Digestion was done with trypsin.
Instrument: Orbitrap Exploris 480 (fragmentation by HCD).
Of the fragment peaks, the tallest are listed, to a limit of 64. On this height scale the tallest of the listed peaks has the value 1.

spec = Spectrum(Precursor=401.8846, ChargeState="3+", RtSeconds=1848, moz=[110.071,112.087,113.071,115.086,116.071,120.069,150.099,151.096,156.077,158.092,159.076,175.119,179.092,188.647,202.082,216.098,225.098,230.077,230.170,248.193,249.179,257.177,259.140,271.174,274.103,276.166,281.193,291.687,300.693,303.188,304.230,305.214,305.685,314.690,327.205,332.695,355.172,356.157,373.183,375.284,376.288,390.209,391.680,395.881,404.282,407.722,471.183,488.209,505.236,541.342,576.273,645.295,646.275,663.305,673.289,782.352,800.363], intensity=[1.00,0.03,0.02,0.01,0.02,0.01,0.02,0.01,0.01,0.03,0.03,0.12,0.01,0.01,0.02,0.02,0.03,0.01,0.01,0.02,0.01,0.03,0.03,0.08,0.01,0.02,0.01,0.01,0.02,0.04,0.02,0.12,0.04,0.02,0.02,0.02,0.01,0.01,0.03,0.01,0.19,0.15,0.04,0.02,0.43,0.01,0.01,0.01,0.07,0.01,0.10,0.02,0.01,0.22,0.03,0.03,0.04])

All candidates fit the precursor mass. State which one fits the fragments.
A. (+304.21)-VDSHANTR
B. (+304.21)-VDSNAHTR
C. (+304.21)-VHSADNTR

It is C, (+304.21)-VHSADNTR. How many b and y ions match? 6 for A, 4 for B and 12 for C.

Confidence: 0.99
Fragment matches: imm. H (110.07), imm. R-17 (112.09), y1-17 (158.09), SA internal (159.08), y1 (175.12), DN-28 internal (202.08), NT internal (216.10), HS internal (225.10), DN internal (230.08), y2-17 (259.14), b2^2 (271.17), SAD internal (274.10), y2 (276.17), whole tag (305.21), b3-18^2 (305.69), b3^2 (314.69), y3-17 (373.18), a1 (376.29), y3 (390.21), y7-18^2 (391.68), precursor-18^3 (395.88), b1 (404.28), b5^2 (407.72), y4-17 (488.21), y4 (505.24), b2 (541.34), y5 (576.27), y6-18 (645.30), y6-17 (646.28), y6 (663.31), y7-18 (782.35), y7 (800.36)